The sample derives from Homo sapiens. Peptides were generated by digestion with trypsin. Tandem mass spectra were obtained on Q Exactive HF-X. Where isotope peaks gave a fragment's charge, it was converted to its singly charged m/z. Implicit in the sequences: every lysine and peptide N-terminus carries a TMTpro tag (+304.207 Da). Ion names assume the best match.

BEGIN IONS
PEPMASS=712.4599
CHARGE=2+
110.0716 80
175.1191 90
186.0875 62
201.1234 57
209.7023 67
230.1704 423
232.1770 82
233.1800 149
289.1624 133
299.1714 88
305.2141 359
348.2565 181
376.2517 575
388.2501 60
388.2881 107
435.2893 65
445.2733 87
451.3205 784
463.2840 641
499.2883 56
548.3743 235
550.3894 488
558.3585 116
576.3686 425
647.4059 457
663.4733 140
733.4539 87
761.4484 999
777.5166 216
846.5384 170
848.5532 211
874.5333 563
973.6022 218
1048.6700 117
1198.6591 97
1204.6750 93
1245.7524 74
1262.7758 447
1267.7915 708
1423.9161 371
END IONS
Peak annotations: 451.3205: y1 +K; 550.3894: y2 +V; 663.4733: y3 +I; 777.5166: y4 +N; 848.5532: y5 +A; 1048.6700: y7 +SI; 376.2517: b1 +A; 463.2840: b2 +S; 576.3686: b3 +I; 647.4059: b4 +A; 761.4484: b5 +N; 874.5333: b6 +I; 973.6022: b7 +V; 445.2733: b2-H2O; 558.3585: b3-H2O; 348.2565: a1; 435.2893: a2; 548.3743: a3; 733.4539: a5; 846.5384: a6; 1423.9161: prec; 186.0875: internal AN; 201.1234: internal SI; 299.1714: internal IAN; 305.2141: tag ion
Candidates:
- ASIANIVK	99%
Formula: C52[13C]14H116N12[15N]4O17; Calculated mass: 1422.9055 Da; Intensity explained: 74%; Bonds covered: 7 of 7; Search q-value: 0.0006; Protein match: T-complex protein 1 subunit alpha (TCP1, P17987); Measured neutral mass: 1422.905 Da; Specificity: one end was not made by the enzyme; Residues the ladder does not order: none